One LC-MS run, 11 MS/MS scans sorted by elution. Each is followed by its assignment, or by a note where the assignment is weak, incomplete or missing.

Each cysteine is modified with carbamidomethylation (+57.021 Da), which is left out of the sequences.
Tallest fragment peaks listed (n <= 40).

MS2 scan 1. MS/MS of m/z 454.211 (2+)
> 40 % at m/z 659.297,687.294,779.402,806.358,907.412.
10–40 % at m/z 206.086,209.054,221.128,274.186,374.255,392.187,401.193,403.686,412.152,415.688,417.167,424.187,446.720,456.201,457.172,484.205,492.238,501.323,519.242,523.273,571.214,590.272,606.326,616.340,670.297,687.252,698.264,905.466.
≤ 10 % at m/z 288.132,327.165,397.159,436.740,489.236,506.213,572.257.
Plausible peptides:
1) TFS[Dehydrated]AQDEK: 0.60
2) TFSAQD[Dehydrated]EK: 0.15
3) TFSAQDE[Dehydrated]K: 0.10
Organism: Caulobacter vibrioides
Peak identities for the leading candidate: 221.128 a2, 288.132 internal FS[Dehydrated]A, 403.686 y7++, 519.242 y4, 572.257 y5-H2O, 590.272 y5, 659.297 y6, 806.358 y7, 907.412 precursor

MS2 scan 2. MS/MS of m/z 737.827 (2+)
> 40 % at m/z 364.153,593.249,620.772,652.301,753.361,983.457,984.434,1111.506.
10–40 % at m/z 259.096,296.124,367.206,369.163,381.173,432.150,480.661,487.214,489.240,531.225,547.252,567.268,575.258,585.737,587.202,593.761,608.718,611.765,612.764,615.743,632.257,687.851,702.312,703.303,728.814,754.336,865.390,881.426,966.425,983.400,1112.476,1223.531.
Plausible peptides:
1) AYEQTQ[Deamidated]TYQDAR: 0.80
Peak identities: 364.153 b3, 489.240 y4, 547.252 y9-H2O++, 575.258 b5-H2O, 593.249 b5, 611.765 y10-H2O++, 620.772 y10++, 652.301 y5, 702.312 y11++, 728.814 precursor-H2O++, 753.361 y6, 966.425 y8-NH3, 983.457 y8, 1111.506 y9, 1223.531 y10-NH3

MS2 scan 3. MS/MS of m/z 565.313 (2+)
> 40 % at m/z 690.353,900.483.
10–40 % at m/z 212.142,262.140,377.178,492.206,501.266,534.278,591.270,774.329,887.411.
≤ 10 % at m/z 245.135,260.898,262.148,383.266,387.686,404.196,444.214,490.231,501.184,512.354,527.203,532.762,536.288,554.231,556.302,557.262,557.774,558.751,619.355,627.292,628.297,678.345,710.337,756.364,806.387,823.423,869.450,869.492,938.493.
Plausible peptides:
1) KTPIVVN[Deamidated]DSR: 0.99
Share of listed intensity explained: 49% | Organism: Caulobacter vibrioides
Peak identities: 212.142 b2-H2O, 262.148 y2, 377.178 y3, 492.206 y4, 501.266 y9++, 556.302 precursor-H2O++, 591.270 y5, 690.353 y6, 900.483 y8, 938.493 b9-NH3

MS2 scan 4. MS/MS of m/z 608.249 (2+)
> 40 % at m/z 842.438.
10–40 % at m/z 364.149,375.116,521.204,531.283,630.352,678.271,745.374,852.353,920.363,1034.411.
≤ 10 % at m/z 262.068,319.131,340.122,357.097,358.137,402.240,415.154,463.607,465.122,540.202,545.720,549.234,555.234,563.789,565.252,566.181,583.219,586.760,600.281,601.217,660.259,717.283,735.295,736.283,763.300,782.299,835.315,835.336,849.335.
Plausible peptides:
1) AEYAGGEGNANY: 0.99
Share of listed intensity explained: 31% | Organism: Caulobacter vibrioides
Peak identities: 358.137 internal GEGN, 364.149 b3, 521.204 y5-NH3, 549.234 b6, 660.259 b7-H2O, 678.271 b7, 717.283 b8-H2O, 735.295 b8, 763.300 y8-H2O, 835.315 y9-NH3, 849.335 b9, 852.353 y9, 920.363 b10, 1034.411 b11

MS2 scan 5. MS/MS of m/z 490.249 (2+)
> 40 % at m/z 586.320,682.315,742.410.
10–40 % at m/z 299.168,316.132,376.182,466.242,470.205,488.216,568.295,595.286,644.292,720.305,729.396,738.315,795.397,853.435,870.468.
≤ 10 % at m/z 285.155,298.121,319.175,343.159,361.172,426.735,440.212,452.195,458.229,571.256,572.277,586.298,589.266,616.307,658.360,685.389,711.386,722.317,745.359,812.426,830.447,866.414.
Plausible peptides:
1) IKPMSTATM: 0.99
Share of listed intensity explained: 15% | Organism: Caulobacter vibrioides
Peak identities: 658.360 b6, 711.386 b7-H2O, 720.305 y7-H2O, 729.396 b7, 738.315 y7, 812.426 b8-H2O, 830.447 b8, 866.414 y8

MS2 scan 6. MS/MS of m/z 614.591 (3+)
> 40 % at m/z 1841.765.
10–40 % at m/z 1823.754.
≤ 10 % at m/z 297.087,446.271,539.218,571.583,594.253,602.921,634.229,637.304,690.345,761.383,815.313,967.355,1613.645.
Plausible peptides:
1) EVMGATNPENADEGTIR and a calcium ion in place of two protons (+37.947 Da), position not fixed by the fragments: 0.40
Peak identities: 446.271 y4, 571.583 y16+++, 690.345 y6, 761.383 y7, 967.355 b9, 1841.765 precursor

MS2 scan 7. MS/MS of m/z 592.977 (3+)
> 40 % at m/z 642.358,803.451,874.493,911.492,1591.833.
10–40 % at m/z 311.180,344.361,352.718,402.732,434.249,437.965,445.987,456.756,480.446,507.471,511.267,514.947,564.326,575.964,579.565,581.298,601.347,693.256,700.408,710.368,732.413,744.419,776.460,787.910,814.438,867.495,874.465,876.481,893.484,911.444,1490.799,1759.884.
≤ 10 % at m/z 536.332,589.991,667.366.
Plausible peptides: unassigned

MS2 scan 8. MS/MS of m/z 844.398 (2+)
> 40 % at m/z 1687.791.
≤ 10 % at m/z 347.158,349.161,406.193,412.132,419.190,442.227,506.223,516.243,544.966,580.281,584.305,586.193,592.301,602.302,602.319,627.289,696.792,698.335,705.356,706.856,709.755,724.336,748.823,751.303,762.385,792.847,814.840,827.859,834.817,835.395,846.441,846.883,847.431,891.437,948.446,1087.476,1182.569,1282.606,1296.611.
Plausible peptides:
1) DYLNPHGTSTPVGDSK: 0.90
Share of listed intensity explained: 80% | Organism: Caulobacter vibrioides
Peak identities: 347.158 internal GTST, 349.161 internal NPH, 406.193 y4, 506.223 b4, 584.305 y6-H2O, 602.319 y6, 705.356 y14++, 835.395 precursor-H2O++, 891.437 y9, 948.446 y10, 1182.569 y12, 1282.606 b12, 1296.611 y13, 1687.791 precursor

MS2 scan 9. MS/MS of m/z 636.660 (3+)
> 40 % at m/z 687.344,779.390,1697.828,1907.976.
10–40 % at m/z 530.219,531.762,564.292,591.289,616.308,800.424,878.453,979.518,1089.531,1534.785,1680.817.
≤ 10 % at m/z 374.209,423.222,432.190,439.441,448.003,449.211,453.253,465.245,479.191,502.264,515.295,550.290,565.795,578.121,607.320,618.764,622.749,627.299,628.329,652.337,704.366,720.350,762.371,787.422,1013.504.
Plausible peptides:
1) PIYAGNALETVQSSDSKK: 0.99
Share of listed intensity explained: 70% | Organism: Caulobacter vibrioides
Peak identities: 374.209 b3, 502.264 b5, 564.292 y5, 616.308 b6, 687.344 b7, 762.371 y7-NH3, 779.390 y7, 800.424 b8, 878.453 y8, 979.518 y9, 1013.504 b10-NH3, 1534.785 y15, 1680.817 y16-NH3, 1697.828 y16, 1907.976 precursor

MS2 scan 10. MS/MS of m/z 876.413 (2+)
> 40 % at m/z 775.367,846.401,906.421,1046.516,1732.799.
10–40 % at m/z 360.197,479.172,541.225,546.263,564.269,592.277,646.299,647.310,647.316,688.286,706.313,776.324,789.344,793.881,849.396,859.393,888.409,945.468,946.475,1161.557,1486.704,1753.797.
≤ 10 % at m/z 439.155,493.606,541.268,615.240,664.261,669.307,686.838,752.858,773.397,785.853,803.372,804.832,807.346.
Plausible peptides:
1) FTDDLNTVAQTADGQR: 0.99
Share of listed intensity explained: 48% | Organism: Caulobacter vibrioides
Peak identities: 360.197 y3, 479.172 b4, 546.263 y5, 647.310 y6, 688.286 b6-H2O, 775.367 y7, 789.344 b7-H2O, 793.881 y15-H2O++, 807.346 b7, 846.401 y8, 888.409 b8-H2O, 906.421 b8, 945.468 y9, 1046.516 y10

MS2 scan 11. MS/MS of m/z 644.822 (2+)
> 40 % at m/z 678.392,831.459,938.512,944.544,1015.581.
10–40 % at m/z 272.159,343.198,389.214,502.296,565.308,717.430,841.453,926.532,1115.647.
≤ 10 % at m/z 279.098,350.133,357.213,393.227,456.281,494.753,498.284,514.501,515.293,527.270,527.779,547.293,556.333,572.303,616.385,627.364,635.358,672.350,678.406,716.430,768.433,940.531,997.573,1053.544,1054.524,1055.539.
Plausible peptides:
1) AYDPYLTAFAR selected as M+1: 0.99
Share of listed intensity explained: 35% | Organism: Caulobacter vibrioides
Peak identities: 350.133 b3, 393.227 y3, 527.270 y9++, 547.293 y5-H2O, 565.308 y5, 678.392 y6, 841.453 y7, 938.512 y8, 1053.544 y9

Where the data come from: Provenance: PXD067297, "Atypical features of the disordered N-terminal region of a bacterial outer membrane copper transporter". organism=Caulobacter vibrioides NA1000. Recorded for this sample: strain: NA1000; medium: PYE. Peptides were produced with trypsin as the protease. What were the spectra measured on? timsTOF Pro.